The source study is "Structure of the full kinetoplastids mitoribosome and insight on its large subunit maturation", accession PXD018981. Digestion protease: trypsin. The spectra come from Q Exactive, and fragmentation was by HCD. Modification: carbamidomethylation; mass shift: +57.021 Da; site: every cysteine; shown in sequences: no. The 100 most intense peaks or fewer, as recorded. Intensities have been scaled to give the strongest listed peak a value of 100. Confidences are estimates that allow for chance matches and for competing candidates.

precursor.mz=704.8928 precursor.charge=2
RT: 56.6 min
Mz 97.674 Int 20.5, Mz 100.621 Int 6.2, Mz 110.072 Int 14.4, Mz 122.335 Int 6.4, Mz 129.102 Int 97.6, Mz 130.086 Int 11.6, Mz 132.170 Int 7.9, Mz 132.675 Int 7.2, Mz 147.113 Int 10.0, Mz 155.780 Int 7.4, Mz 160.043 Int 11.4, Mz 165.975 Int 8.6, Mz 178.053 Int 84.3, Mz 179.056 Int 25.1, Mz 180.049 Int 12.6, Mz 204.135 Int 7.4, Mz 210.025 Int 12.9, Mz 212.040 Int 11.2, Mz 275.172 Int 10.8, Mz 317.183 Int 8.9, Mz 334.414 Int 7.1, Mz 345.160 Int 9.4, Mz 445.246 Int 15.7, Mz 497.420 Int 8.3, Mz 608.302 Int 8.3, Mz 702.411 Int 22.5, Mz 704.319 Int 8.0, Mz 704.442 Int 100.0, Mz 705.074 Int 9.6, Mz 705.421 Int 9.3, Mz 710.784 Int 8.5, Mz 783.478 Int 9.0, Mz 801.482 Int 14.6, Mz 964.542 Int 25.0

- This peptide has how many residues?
  Residue count: 14.

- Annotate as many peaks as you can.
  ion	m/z
y1-H2O	129.10
y10	964.54
y8	702.41
b4	445.25
y9	801.48
y1-NH3	130.09
y3	275.17
y1	147.11
y9-H2O	783.48
b3	317.18
b5	608.30
y2	204.14

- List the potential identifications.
  TSKQYVGVLGTAGK, confident

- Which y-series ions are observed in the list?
  y1, y2, y3, y8, y9 and y10.